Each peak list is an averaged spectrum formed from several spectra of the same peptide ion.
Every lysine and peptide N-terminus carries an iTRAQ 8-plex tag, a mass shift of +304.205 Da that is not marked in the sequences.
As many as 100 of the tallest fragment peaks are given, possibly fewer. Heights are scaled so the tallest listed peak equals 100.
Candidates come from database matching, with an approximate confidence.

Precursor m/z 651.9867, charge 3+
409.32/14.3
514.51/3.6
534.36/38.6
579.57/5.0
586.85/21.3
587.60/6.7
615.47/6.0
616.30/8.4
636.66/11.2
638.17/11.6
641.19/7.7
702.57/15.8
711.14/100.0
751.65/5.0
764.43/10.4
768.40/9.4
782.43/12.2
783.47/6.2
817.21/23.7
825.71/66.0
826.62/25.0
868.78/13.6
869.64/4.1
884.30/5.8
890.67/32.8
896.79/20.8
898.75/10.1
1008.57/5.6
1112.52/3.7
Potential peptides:
* NDFTPEEEEEVRR (prob. 99%)
Mods: only the fixed ones | Formula: C75[13C]7H128N23[15N]O31 | Backbone bonds with an ion: 6 of 12
What each peak is: y6++ = 409.32; b2 = 534.36; y9++ = 586.85; y11++ = 711.14; b4-H2O = 764.43; y12++ = 768.40; b4 = 782.43; b4 13C = 783.47; b12++ = 890.67; b6 = 1008.57

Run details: Organism: Arabidopsis thaliana. Ions fragmented via CID. Expect fragment mass errors of up to 0.5 m/z.